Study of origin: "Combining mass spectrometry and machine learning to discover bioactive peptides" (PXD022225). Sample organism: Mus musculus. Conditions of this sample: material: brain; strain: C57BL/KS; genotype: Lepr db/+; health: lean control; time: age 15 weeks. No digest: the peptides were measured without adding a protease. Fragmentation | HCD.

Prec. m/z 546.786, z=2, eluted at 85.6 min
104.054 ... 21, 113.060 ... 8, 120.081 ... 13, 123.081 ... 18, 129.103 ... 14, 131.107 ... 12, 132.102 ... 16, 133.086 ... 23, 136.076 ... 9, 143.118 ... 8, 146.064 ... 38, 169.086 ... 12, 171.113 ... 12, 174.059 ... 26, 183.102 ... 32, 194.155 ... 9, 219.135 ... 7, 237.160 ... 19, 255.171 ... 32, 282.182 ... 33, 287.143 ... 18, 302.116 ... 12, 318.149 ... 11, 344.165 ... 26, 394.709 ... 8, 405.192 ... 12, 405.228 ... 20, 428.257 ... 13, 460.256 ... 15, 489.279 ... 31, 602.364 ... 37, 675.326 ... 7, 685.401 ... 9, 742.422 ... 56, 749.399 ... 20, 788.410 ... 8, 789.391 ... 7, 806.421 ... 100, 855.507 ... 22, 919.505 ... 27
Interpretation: [Acetyl]-MLGM[Oxidation]IRNSL - 0.99
PTMs: acetylation on the N-terminus and oxidation on M4
Chemical formula: C45H81N13O14S2
Source protein: Heme-binding protein 1 (Hebp1, Q9R257)
Organism: Mus musculus
Observed mass: 1091.557 Da
Marked peaks: imm M = 104.054, y1 = 132.102, internal LG-CO = 143.118, a1 = 146.064, internal LG = 171.113, b1 = 174.059, y2 = 219.135, b2 = 287.143, internal LGM[Oxidation] = 318.149, b3 = 344.165, y7-H2O++ = 394.709, y8-CH4SO++ = 428.257, y8++ = 460.256, y4 = 489.279, y5 = 602.364, y6-CH4SO = 685.401, y7-CH4SO = 742.422, y6 = 749.399, y7-H2O = 788.410, y7-NH3 = 789.391, y7 = 806.421, y8-CH4SO = 855.507, y8 = 919.505